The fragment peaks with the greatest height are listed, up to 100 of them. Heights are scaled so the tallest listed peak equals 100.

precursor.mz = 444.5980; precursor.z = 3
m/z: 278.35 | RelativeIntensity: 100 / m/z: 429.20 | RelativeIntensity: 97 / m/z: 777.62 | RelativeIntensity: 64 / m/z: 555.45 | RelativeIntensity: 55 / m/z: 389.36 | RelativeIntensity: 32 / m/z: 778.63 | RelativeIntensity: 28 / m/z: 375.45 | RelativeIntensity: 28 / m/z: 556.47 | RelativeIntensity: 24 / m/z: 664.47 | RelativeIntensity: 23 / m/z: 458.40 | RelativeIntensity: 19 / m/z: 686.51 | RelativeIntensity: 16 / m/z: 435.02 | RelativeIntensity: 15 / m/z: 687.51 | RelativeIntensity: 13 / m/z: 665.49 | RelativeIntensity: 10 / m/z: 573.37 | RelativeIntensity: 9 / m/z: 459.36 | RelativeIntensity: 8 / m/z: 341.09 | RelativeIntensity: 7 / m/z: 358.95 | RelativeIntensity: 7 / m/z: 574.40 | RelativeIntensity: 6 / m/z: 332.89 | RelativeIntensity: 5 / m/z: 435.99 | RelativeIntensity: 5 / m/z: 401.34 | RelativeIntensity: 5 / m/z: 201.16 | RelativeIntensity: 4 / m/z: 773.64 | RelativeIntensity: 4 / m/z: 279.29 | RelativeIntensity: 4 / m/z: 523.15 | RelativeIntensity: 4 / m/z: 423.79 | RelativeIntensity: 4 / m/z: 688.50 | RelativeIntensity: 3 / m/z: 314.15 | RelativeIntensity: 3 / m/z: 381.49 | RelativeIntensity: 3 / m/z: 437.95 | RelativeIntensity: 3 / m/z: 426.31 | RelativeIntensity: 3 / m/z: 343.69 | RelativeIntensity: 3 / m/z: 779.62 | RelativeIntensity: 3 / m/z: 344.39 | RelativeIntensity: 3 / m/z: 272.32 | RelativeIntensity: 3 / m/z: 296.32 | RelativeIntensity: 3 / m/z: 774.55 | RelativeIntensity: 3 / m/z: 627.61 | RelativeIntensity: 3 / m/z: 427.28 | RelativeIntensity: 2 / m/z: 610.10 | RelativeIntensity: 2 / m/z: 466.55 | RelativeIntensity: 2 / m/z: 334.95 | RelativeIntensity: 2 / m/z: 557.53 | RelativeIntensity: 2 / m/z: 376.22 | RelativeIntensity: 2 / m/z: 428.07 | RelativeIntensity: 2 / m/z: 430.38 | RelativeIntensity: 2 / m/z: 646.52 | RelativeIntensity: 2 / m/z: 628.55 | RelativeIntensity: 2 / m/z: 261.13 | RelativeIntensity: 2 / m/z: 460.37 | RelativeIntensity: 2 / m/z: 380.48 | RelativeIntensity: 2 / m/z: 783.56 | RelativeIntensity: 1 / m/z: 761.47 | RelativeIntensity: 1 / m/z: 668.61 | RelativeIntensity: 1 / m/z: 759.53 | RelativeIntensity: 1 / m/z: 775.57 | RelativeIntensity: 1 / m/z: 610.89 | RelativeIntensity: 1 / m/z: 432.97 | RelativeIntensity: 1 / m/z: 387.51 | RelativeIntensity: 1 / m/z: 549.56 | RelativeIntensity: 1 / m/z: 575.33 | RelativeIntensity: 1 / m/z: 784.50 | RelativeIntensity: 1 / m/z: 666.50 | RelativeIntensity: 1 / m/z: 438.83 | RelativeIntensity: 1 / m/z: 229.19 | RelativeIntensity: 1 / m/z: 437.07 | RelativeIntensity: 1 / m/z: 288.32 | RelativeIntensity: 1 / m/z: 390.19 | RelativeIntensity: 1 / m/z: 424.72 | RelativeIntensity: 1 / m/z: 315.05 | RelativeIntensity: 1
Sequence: IGAHGIDIPGLIR
ID confidence: confident
Theoretical neutral mass: 1330.7721 Da
Explained intensity: 56%
Measured neutral mass: 1330.772 Da
What each peak is: {"278.35": "y5++", "332.89": "b7++", "334.95": "y6++", "389.36": "b8++", "401.34": "y3+", "437.95": "b9++", "458.40": "y4+", "459.36": "y4+ M+1", "555.45": "y5+", "556.47": "y5+ M+1", "610.10": "y12++", "664.47": "b7+", "665.49": "b7+ M+1", "777.62": "b8+", "778.63": "b8+ M+1"}

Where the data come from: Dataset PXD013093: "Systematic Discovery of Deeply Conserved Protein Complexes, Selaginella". Derived from Selaginella moellendorffii. Conditions of this sample: run type: fraction series; material: green tissue; extract: native protein extract, size exclusion chromatography; fraction: SEC fraction 30. Cleavage enzyme: trypsin. The mass spectrometer used for acquisition was Orbitrap Fusion Lumos. Fragment tolerance: 0.5 m/z.